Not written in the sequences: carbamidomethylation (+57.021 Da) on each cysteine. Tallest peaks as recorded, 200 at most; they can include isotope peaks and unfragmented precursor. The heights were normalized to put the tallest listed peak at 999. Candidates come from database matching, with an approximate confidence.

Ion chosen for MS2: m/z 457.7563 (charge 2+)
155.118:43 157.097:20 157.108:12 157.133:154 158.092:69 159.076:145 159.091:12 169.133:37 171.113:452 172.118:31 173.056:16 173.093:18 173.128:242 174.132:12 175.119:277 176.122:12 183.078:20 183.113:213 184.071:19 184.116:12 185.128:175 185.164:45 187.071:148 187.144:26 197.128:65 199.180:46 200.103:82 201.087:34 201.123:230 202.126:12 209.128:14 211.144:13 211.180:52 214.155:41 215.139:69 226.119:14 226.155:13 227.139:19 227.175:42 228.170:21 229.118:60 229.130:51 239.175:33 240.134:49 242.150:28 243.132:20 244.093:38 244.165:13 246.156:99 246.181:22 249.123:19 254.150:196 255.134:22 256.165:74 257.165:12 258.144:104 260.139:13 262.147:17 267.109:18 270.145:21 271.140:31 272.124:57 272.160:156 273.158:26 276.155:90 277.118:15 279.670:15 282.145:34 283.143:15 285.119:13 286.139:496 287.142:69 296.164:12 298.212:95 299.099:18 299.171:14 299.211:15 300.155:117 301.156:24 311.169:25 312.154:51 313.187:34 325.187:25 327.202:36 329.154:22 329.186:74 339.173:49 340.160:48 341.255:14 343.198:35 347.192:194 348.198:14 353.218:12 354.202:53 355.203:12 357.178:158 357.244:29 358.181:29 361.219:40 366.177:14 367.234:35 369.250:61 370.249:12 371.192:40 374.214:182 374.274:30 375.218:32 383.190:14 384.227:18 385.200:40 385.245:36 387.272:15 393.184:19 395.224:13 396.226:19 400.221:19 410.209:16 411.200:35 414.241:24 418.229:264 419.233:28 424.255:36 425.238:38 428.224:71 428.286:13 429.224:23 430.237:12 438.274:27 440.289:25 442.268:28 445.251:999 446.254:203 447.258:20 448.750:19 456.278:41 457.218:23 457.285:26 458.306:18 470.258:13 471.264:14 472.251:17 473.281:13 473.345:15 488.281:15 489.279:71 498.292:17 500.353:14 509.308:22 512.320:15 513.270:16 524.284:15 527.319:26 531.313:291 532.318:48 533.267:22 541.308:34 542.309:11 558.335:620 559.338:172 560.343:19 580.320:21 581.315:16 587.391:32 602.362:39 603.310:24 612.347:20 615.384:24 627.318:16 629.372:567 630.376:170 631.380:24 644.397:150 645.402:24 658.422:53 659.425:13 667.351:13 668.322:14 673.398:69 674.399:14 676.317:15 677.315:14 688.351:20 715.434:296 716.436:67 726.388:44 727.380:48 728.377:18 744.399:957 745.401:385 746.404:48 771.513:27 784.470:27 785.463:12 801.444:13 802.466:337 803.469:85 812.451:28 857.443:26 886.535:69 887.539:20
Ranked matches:
1) GLDALAQAR (0.99)
Mods: none
Chemical formula: C38H67N13O13
Precursor mass error: -0.1 ppm
Backbone bonds with an ion: 7 of 8
Protein match: Transglycosylase SLT domain-containing protein (SPO2296, Q5LR36)
Stretches of unproven order: G1-L2
Annotation: 157.108 y1-H2O | 157.133 internal AL-CO | 158.092 y1-NH3 | 159.076 internal DA-CO | 171.113 b2 | 172.118 b2 iso1 | 175.119 y1 | 176.122 y1 iso1 | 185.128 internal AL | 187.071 internal DA | 200.103 internal AQ | 229.118 internal LD | 229.130 y2-NH3 | 246.156 y2 | 256.165 internal ALA | 258.144 a3 | 271.140 internal AQA | 279.670 y5^2 | 286.139 b3 | 287.142 b3 iso1 | 300.155 internal LDA | 301.156 internal LDA iso1 | 313.187 internal LAQ | 357.178 b4 | 358.181 b4 iso1 | 371.192 internal DALA | 374.214 y3 | 375.218 y3 iso1 | 384.227 internal ALAQ | 428.224 y4-NH3 | 429.224 y4-NH3 iso1 | 442.268 a5 | 445.251 y4 | 446.254 y4 iso1 | 447.258 y4 iso2 | 448.750 prec-H2O^2 | 470.258 b5 | 558.335 y5 | 559.338 y5 iso1 | 560.343 y5 iso2 | 612.347 y6-NH3 | 629.372 y6 | 630.376 y6 iso1 | 631.380 y6 iso2 | 726.388 y7-H2O | 744.399 y7 | 745.401 y7 iso1 | 746.404 y7 iso2
Another precursor seems to contribute: LSAILAAEK/2 at m/z 458.28, with 201.123 b2 | 272.160 b3 | 276.155 y2 | 347.192 y3 | 385.245 b4 | 418.229 y4 | 531.313 y5 | 644.397 y6 | 715.434 y7 | 802.466 y8

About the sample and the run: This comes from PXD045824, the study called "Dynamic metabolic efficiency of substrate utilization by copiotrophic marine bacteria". The study's record names Alteromonas macleodii and Ruegeria pomeroyi DSS-3. Recorded for this sample: strain: DSS-3; material: cells; medium: acetate. The sample was digested using trypsin. Run on Orbitrap Fusion.